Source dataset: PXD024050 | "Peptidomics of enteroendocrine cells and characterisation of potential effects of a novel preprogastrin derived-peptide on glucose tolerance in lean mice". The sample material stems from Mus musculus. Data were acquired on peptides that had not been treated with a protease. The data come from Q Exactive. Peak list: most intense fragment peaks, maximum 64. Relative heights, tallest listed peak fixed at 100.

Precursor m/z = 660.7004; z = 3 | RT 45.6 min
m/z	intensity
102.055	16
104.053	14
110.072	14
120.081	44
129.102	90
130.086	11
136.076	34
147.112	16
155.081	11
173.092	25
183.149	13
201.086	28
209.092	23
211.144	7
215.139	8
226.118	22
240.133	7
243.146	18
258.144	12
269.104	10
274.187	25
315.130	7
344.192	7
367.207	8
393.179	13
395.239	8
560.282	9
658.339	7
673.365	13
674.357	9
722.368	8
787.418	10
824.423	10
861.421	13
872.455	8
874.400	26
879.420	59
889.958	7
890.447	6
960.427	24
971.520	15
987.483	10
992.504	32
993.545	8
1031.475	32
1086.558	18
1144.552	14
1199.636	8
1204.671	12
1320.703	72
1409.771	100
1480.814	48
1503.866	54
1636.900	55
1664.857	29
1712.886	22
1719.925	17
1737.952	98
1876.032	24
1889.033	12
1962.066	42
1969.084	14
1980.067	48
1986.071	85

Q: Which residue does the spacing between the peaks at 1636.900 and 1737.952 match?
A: A difference of 101.052 is observed; it matches threonine (T), residue mass 101.048.

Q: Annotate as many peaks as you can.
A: y1 +K at 147.112, y7 at 872.455, y8 +V at 971.520, y9 +D at 1086.558, y10 +I at 1199.636, y12 +PI at 1409.771, y13 +A at 1480.814, y15 +GV at 1636.900, y16 +T at 1737.952, b2 +NK at 243.146, b3 +T at 344.192, y1-H2O at 129.102, y1-NH3 at 130.086, y16-H2O at 1719.925, b2-NH3 at 226.118, int TGV-H2O at 240.133, int TGV at 258.144, imm(Y) at 136.076

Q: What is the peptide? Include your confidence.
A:
1. NKTGVAPIIDVVRSGYYK: 99%

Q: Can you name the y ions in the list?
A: y1, y7, y8, y9, y10, y12, y13, y15 and y16.

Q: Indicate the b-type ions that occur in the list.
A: b2 and b3.

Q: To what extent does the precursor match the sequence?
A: The m/z should be 660.7019 in theory, so the error is -2.3 ppm.